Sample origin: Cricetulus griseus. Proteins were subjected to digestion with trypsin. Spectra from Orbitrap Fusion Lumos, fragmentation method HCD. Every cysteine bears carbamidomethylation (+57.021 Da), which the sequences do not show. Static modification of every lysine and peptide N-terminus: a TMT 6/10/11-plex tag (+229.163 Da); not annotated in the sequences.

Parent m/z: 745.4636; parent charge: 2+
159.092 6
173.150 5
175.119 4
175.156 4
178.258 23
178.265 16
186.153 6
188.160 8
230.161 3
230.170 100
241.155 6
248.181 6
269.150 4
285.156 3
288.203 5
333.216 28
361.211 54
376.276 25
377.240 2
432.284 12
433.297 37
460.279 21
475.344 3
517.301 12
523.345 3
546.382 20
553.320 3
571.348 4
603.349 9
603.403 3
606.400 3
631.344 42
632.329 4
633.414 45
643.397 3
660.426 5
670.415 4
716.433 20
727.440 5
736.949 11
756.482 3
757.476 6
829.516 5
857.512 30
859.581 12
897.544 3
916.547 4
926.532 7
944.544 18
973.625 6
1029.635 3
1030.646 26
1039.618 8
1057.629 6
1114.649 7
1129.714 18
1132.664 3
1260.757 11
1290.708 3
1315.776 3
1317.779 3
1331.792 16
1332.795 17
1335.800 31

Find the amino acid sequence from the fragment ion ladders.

A neutral mass of 1488.913 Da follows from the precursor at m/z 745.4636 with charge 2+.

y ions in order from the C-terminus, measured from water plus a proton (19.018):
y1 376.276: +357.258 = K(+229.16)
y2 433.297: +57.021 = G
y3 546.382: +113.085 = L/I
y4 633.414: +87.032 = S
y6 859.581: +226.167 = possibly L/I + L/I
y7 973.625: +114.044 = N
y8 1030.646: +57.021 = G
y9 1129.714: +99.068 = V
Last y -> MH+ (whole peptide): 360.21 = M with the terminal +229.16

b ladder from the N-terminus, baseline proton = 1.007:
b1 361.211: +360.204 = M with the terminal +229.16
b2 460.279: +99.068 = V
b3 517.301: +57.022 = G
b4 631.344: +114.043 = N
b6 857.512: +226.168 = possibly L/I + L/I
b7 944.544: +87.032 = S
b8 1057.629: +113.085 = L/I
b9 1114.649: +57.020 = G
Step from the last b ion to MH+ less water: 357.26 = K(+229.16)

From these steps alone: MVGN<226.168>SLGK. Mass does not tell L from I, so L stands for either.

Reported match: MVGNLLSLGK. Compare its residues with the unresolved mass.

LL weighs 226.168, for the gap of 226.168.
Total: 1488.910 Da calculated, 1488.913 Da from the precursor.

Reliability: 0.99
Peak labels:
376.276: y1
433.297: y2
546.382: y3
633.414: y4
859.581: y6
973.625: y7
1030.646: y8
1129.714: y9
361.211: b1
460.279: b2
517.301: b3
631.344: b4
857.512: b6
944.544: b7
1057.629: b8
1114.649: b9
926.532: b7-H2O
1039.618: b8-H2O
333.216: a1
432.284: a2
603.349: a4
829.516: a6
916.547: a7
1029.635: a8
736.949: precursor-NH3 2+
285.156: int GNL
230.170: tag ion